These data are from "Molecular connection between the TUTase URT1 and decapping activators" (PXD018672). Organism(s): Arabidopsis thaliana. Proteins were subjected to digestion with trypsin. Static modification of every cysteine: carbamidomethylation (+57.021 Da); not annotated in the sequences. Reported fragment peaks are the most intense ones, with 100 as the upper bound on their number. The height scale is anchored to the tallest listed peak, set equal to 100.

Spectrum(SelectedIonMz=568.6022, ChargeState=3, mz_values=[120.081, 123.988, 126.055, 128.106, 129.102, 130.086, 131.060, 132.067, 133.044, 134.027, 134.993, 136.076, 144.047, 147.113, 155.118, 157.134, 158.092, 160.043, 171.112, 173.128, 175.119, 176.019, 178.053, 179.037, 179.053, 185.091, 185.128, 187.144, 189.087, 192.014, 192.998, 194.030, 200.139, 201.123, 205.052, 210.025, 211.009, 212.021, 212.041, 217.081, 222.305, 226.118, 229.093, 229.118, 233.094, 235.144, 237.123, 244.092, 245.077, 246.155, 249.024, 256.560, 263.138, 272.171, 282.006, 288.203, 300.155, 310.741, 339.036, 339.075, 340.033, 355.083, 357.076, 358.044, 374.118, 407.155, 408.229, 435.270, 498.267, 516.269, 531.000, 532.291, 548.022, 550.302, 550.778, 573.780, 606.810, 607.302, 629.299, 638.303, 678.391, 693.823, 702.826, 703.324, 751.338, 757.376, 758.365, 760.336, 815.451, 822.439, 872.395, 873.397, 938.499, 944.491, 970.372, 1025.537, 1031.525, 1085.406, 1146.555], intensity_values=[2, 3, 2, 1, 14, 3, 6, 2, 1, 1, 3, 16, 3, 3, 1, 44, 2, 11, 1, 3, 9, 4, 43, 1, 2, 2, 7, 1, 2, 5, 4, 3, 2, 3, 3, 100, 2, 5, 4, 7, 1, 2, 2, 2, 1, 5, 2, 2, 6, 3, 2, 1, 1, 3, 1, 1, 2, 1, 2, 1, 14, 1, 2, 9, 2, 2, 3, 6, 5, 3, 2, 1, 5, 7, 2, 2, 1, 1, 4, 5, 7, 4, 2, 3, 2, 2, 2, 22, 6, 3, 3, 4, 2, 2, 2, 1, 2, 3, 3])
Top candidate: AIDEEDSEHKDFLR
Confidence: 99%
Calculated monoisotopic mass: 1702.7798 Da
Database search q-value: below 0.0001
Measured neutral mass: 1702.785 Da
Residues the ladder does not order: A1-I2
Interpreted peaks:
immonium F: 120.081
a2: 157.134
y1-NH3: 158.092
y1: 175.119
b2: 185.128
y2: 288.203
b3: 300.155
int DEE: 374.118
y6^2: 408.229
y3: 435.270
y8^2: 516.269
y4-H2O: 532.291
y4: 550.302
y9^2: 573.780
y10-H2O^2: 629.299
y10^2: 638.303
y5: 678.391
y11-H2O^2: 693.823
y11^2: 702.826
y11^2 iso1: 703.324
y12-H2O^2: 751.338
y12^2: 760.336
y6: 815.451
y7: 944.491
y8: 1031.525
y9: 1146.555